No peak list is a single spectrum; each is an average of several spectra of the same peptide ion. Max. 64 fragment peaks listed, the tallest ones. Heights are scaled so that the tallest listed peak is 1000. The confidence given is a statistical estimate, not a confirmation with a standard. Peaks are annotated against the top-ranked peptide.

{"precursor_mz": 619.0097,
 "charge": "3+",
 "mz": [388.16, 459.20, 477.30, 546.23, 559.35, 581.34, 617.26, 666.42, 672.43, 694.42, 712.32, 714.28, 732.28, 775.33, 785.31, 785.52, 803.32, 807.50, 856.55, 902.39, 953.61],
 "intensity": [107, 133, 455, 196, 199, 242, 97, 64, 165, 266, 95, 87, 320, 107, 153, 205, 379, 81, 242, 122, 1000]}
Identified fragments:
953.61,y8
477.30,y8^2
803.32,b8
732.28,b7
694.42,int PALLWL
581.34,int PALLW
856.55,y7
785.52,y6
559.35,y4
546.23,b5
672.43,y5
785.31,b8-18
459.20,b4
902.39,b9
388.16,int C[+57.0215]VQ
775.33,a8
617.26,b6
714.28,b7-18
Sequences that fit:
1. AC[+57.0215]VQSADAVPALLWLLK | 99%
Formula: C85H139N21O23S | Monoisotopic mass: 1854.0073 Da | Intensity explained: 95% | Bonds covered: 10 of 16 | Order not fixed by the main ion series: A1-Q4, W14-K17

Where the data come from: The origin of the sample is Zea mays. Ions fragmented via CID.